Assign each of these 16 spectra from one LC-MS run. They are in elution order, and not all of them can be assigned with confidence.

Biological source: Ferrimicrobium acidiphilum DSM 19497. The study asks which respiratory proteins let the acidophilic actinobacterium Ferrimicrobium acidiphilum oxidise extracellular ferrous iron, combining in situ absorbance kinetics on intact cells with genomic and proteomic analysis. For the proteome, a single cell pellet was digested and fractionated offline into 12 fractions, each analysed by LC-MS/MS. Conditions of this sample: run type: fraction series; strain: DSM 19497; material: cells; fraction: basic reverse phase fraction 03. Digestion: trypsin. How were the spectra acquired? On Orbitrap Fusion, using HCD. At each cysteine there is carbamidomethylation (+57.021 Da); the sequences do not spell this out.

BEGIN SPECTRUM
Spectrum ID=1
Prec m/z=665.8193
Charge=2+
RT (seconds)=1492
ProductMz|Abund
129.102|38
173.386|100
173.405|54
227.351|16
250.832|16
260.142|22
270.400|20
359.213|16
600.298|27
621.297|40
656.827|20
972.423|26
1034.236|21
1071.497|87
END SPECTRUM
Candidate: MKVDESVVTHDA
Assignment confidence: 0.90
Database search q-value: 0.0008
From protein: HTH-type transcriptional regulator MhqR (mhqR, A0A0D8FR89)
Position in protein: 111-122
Observed mass: 1329.624 Da
Labelled peaks: 1071.497 -> y10; 621.297 -> b11^2+; 600.298 -> y11^2+; 972.423 -> y9; 260.142 -> b2; 359.213 -> b3

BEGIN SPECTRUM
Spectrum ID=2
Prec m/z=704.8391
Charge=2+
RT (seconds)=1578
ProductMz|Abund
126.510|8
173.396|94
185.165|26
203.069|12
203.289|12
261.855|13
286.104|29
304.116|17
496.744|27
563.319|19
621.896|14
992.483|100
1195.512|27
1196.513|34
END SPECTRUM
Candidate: SDTIPGNESAVYR
Assignment confidence: 0.90
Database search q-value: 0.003
From protein: Ribonuclease J 1 (rnjA, A0A0D8FVU2)
Position in protein: 335-347
Observed mass: 1407.664 Da
Labelled peaks: 992.483 -> y9; 286.104 -> b3-18; 496.744 -> y9^2+; 304.116 -> b3; 203.069 -> b2

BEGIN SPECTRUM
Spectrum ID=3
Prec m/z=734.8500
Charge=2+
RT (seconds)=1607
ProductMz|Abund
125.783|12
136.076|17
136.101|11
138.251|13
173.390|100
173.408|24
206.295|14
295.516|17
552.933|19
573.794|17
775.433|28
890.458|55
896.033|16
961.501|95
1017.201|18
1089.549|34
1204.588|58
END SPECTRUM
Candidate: YTDGAADSEVTLAR
Assignment confidence: 0.90
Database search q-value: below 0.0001
From protein: (S)-mandelate dehydrogenase (mdlB2, A0A0D8FUE4)
Position in protein: 53-66
Observed mass: 1467.685 Da
Labelled peaks: 961.501 -> y9; 1204.588 -> y12; 890.458 -> y8; 1089.549 -> y11; 775.433 -> y7; 136.076 -> Y immonium

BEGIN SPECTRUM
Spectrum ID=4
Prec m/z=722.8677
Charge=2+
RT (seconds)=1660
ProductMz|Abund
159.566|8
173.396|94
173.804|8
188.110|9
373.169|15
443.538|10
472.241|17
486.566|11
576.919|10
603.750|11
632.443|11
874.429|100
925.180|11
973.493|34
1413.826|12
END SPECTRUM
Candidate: TAAEVVPVSSVDDR
Assignment confidence: 0.60
Observed mass: 1443.721 Da
Labelled peaks: 874.429 -> y8; 973.493 -> y9; 472.241 -> b5; 373.169 -> b4

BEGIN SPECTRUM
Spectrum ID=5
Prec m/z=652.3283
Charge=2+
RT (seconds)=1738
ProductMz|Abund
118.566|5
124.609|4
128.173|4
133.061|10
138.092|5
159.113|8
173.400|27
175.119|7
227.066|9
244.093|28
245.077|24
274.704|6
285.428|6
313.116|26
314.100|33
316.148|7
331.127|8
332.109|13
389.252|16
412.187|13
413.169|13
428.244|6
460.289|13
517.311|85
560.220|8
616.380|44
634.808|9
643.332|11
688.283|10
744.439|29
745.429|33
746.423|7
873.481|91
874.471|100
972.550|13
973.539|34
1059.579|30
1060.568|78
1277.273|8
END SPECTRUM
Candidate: DQ[Deamidated]SVEQVGATLR
Assignment confidence: 0.80
Observed mass: 1302.642 Da
Labelled peaks: 873.481 -> y8; 517.311 -> y5; 616.380 -> y6; 314.100 -> b3-18; 1059.579 -> y10; 744.439 -> y7; 245.077 -> b2; 389.252 -> y3; 413.169 -> b4-18; 332.109 -> b3; 460.289 -> y4; 972.550 -> y9; 688.283 -> b6; 227.066 -> b2-18; 560.220 -> b5; 175.119 -> y1; 428.244 -> y8-18^2+

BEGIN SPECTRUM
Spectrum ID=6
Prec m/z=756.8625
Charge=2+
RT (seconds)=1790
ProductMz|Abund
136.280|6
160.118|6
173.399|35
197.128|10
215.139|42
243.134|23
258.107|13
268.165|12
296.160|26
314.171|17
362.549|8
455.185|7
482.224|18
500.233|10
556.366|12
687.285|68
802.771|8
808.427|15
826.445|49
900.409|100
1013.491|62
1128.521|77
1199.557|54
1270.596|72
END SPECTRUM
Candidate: ELAADLGRPPTEDE
Assignment confidence: 0.90
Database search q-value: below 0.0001
From protein: RNA polymerase sigma factor SigA (sigA, A0A0D8FTL8)
Position in protein: 164-177
Observed mass: 1511.710 Da
Labelled peaks: 900.409 -> y8; 1128.521 -> y10; 1270.596 -> y12; 687.285 -> y6; 1013.491 -> y9; 1199.557 -> y11; 826.445 -> b8; 215.139 -> a2; 296.160 -> b3-18; 243.134 -> b2; 482.224 -> b5-18; 314.171 -> b3; 808.427 -> b8-18; 258.107 -> int AAD; 500.233 -> b5

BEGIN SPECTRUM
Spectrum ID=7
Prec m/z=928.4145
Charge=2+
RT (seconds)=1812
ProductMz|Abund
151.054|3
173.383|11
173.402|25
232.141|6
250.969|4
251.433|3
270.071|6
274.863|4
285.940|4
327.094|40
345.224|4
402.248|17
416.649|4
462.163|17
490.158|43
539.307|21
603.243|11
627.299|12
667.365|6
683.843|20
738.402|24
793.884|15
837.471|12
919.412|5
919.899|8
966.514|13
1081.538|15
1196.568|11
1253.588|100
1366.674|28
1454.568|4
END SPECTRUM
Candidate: GN[Ammonia-loss]DGYIGDDEVAQHGIGR
Assignment confidence: 0.70
Observed mass: 1854.814 Da
Labelled peaks: 1253.588 -> y12; 490.158 -> b5; 327.094 -> b4; 1366.674 -> y13; 738.402 -> y7; 539.307 -> y5; 683.843 -> y13^2+; 402.248 -> y4; 462.163 -> a5; 1081.538 -> y10; 793.884 -> y15^2+; 966.514 -> y9; 627.299 -> y12^2+; 837.471 -> y8; 1196.568 -> y11; 603.243 -> b6; 919.899 -> precursor-17^2+; 232.141 -> y2; 270.071 -> b3; 667.365 -> y6; 919.412 -> precursor-18^2+; 345.224 -> y3

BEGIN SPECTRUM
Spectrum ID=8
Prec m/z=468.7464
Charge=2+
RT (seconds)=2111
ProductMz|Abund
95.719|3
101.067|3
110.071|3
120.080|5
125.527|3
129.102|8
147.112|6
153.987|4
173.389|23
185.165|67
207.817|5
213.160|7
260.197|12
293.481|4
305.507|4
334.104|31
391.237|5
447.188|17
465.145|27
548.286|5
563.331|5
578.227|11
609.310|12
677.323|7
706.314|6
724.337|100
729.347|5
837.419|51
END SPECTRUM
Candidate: VIDW[Dioxidation]MIK
Assignment confidence: 0.90
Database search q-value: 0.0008
From protein: Chaperone protein DnaK (dnaK, A0A0D8FY77)
Position in protein: 208-214
Observed mass: 935.478 Da
Labelled peaks: 724.337 -> y5; 185.165 -> a2; 837.419 -> y6; 334.104 -> int DW[Dioxidation]; 465.145 -> int DW[Dioxidation]M; 447.188 -> int IDW[Dioxidation]; 609.310 -> y4; 260.197 -> y2; 578.227 -> int IDW[Dioxidation]M; 129.102 -> y1-18; 213.160 -> b2; 147.112 -> y1; 706.314 -> y5-18; 391.237 -> y3

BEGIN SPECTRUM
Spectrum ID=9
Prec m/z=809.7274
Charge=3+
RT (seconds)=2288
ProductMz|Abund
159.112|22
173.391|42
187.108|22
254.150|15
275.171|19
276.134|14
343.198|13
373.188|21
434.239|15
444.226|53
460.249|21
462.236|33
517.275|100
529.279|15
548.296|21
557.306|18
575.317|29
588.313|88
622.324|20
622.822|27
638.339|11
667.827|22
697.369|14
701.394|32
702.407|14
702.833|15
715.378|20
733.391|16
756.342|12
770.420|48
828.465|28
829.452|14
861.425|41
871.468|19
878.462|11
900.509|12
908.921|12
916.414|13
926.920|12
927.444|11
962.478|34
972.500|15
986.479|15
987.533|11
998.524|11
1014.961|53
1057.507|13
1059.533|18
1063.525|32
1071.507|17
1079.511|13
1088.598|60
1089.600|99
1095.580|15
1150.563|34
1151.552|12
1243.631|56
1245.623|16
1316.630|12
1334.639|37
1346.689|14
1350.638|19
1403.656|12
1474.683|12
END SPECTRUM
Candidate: unidentified
Observed mass: 2426.160 Da

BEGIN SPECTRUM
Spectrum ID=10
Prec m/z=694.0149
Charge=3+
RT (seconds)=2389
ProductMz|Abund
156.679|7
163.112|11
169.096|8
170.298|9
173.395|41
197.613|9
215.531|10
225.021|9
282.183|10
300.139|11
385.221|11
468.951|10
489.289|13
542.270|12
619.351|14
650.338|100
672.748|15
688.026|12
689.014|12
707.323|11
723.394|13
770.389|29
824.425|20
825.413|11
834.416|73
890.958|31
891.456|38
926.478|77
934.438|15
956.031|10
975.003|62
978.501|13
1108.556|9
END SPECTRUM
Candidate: MPAIQDLVQ[Deamidated]QMTGKEPHR
Assignment confidence: 0.70
Other possibilities: MPAIQDLVQQ[Deamidated]MTGKEPHR (prob. 0.15)
Too few site-determining ions to place the modification firmly.
From protein: Chaperone protein DnaK (dnaK, A0A0D8FY77)
Position in protein: 318-335
Observed mass: 2079.023 Da
Labelled peaks, assuming the first: 650.338 -> y17^3+; 926.478 -> y16^2+; 834.416 -> y14^2+; 975.003 -> y17^2+; 891.456 -> y15^2+ iso1; 890.958 -> y15^2+; 770.389 -> y13^2+; 723.394 -> y6; 542.270 -> y9^2+; 825.413 -> y14-18^2+; 300.139 -> b3; 282.183 -> int PAI; 169.096 -> int PA

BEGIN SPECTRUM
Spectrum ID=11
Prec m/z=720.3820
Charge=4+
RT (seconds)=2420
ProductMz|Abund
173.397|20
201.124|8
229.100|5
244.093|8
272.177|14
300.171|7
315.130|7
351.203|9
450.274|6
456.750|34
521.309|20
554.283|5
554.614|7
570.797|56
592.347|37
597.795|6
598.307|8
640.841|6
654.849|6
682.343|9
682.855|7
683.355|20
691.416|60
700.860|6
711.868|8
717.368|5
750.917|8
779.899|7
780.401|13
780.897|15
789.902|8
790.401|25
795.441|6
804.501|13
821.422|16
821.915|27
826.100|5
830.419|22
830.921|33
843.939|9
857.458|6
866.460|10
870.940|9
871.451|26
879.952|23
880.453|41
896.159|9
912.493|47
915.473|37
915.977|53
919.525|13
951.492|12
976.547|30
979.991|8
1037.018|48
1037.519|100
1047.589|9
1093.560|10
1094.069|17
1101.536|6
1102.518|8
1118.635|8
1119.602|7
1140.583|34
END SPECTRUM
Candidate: ILLMHANHREDIDTVAAGDIVAAVGFK isolated at M+2
Assignment confidence: 0.85
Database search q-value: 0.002
From protein: Elongation factor G (fusA2, A0A0D8FXL9)
Position in protein: 356-382
Observed mass: 2877.499 Da (M+2 peak)
Labelled peaks: 1037.519 -> b19^2+ iso1; 691.416 -> y7; 915.977 -> b16^2+ iso1; 1037.018 -> b19^2+; 912.493 -> b8-18; 880.453 -> b15^2+ iso1; 592.347 -> y6; 915.473 -> b16^2+; 456.750 -> b8-18^2+; 830.921 -> b14^2+ iso1; 976.547 -> y10; 821.915 -> b14-17^2+; 871.451 -> b15-17^2+; 879.952 -> b15^2+; 830.419 -> b14^2+; 521.309 -> y5; 1094.069 -> b20^2+ iso1; 821.422 -> b14-18^2+; 780.897 -> b13^2+ iso2; 780.401 -> b13^2+ iso1; 919.525 -> y9; 804.501 -> y8; 1093.560 -> b20^2+; 1047.589 -> y11; 870.940 -> b15-18^2+; 351.203 -> y3; 244.093 -> int AGD; 201.124 -> int TV; 1118.635 -> y12; 779.899 -> b13^2+; 315.130 -> int AAGD; 450.274 -> y4

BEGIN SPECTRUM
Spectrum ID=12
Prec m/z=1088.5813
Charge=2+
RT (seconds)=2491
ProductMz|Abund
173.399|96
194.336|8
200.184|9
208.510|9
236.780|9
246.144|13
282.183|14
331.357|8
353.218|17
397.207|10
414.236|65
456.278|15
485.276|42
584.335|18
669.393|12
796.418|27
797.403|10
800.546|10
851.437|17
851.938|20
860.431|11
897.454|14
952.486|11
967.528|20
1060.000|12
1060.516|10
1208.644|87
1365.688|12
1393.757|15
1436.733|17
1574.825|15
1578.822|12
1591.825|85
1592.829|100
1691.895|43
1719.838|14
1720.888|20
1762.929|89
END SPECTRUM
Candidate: AVSLLNAAAGNGIAHTMVAPALN
Assignment confidence: 0.90
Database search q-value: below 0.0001
From protein: Uncharacterized protein (FEAC_24950, A0A0D8FU75)
Position in protein: 127-149
Observed mass: 2175.148 Da
Labelled peaks: 1592.829 -> b17; 1762.929 -> b19; 414.236 -> y4; 1691.895 -> b18; 485.276 -> y5; 584.335 -> y6; 353.218 -> b4-18; 1436.733 -> y15; 1574.825 -> b17-18; 282.183 -> int PAL; 246.144 -> y2; 1365.688 -> y14; 1578.822 -> y17; 669.393 -> b7; 397.207 -> y4-17

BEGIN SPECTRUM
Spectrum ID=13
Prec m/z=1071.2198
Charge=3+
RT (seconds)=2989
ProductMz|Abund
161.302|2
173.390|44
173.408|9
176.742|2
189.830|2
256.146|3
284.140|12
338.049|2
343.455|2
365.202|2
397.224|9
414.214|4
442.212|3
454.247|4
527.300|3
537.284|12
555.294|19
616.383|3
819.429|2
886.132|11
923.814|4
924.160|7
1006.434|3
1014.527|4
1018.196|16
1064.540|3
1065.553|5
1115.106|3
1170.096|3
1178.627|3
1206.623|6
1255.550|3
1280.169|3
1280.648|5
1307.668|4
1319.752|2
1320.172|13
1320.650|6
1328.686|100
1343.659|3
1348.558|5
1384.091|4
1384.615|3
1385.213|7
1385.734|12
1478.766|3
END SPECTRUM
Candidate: GTPWLPFGQVTTSVETQLADEHSILNLTR isolated at M+1
Assignment confidence: 0.60
Observed mass: 3210.638 Da (M+1 peak)
Labelled peaks: 1328.686 -> y24^2+; 555.294 -> b5; 1018.196 -> y27^3+; 1320.172 -> y24-17^2+; 537.284 -> b5-18; 284.140 -> int PW; 397.224 -> int PWL; 1385.213 -> y25^2+; 1206.623 -> y22^2+; 1065.553 -> b10-18; 414.214 -> a4; 527.300 -> a5; 1064.540 -> y19^2+; 256.146 -> int PW-28; 1280.169 -> y23^2+; 442.212 -> b4; 616.383 -> y5

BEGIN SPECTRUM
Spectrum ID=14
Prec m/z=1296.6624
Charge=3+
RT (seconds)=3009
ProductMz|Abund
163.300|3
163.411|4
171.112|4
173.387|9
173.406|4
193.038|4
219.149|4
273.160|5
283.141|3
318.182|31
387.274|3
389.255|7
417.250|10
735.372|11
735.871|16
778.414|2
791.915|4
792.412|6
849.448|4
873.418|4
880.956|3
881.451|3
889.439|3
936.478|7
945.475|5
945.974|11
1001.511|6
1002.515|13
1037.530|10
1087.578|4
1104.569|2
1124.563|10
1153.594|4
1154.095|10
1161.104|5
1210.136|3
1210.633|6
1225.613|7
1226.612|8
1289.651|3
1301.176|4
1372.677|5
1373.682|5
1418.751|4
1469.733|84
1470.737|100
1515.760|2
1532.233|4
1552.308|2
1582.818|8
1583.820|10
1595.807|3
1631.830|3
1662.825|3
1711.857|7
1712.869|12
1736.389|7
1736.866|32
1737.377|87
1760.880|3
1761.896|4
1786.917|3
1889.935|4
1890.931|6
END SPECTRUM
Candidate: AVFVPNASYSGPVKPSLSQ[Deamidated]FVELPFTSTSAEFN[Deamidated]VLR
Assignment confidence: 0.65
Other possibilities: AVFVPN[Deamidated]ASYSGPVKPSLSQFVELPFTSTSAEFN[Deamidated]VLR (prob. 0.15)
Too few site-determining ions to place the modification firmly.
Observed mass: 3886.965 Da
Labelled peaks, assuming the first: 1470.737 -> y13 iso1; 1469.733 -> y13; 318.182 -> b3; 735.871 -> y13^2+ iso1; 1712.869 -> y15 iso1; 735.372 -> y13^2+; 417.250 -> b4; 1154.095 -> b22^2+ iso1; 1037.530 -> y9; 1124.563 -> y10; 1583.820 -> b16-18; 1582.818 -> y14; 1226.612 -> y11 iso1; 1225.613 -> y11; 936.478 -> y8; 1711.857 -> y15; 389.255 -> a4; 1736.389 -> y32^2+; 792.412 -> b16-18^2+; 1210.633 -> b23^2+ iso1; 1373.682 -> y12 iso1; 1372.677 -> y12; 849.448 -> y7; 1153.594 -> b22^2+; 791.915 -> y14^2+; 171.112 -> b2; 387.274 -> y3; 1210.136 -> b23^2+; 1289.651 -> b13; 283.141 -> int PNA; 778.414 -> y6

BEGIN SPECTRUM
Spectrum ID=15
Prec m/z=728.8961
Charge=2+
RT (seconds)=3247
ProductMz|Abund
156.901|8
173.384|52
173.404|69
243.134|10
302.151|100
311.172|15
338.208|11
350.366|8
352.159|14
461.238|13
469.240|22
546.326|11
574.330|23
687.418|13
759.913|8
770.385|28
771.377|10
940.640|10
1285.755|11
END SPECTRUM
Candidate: ELLAFIPGGVSAPW
Assignment confidence: 0.90
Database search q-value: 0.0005
From protein: NADH-quinone oxidoreductase subunit 1 (nqo1, A0A0D8FWY3)
Position in protein: 279-292
Observed mass: 1455.778 Da
Labelled peaks: 302.151 -> y2; 770.385 -> y8; 574.330 -> b5; 469.240 -> int PGGVSA; 311.172 -> int PGGV; 546.326 -> a5; 338.208 -> b3-18; 243.134 -> b2

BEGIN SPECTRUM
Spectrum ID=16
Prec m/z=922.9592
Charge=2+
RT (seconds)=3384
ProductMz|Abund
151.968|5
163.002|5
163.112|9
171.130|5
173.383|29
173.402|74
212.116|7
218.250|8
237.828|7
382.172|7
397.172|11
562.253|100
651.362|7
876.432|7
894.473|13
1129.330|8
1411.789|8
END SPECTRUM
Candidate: AGYVFLSGVLFEPPSDF
Assignment confidence: 0.60
Observed mass: 1843.904 Da
Labelled peaks: 562.253 -> y5; 894.473 -> b9; 397.172 -> int PPSD; 651.362 -> b6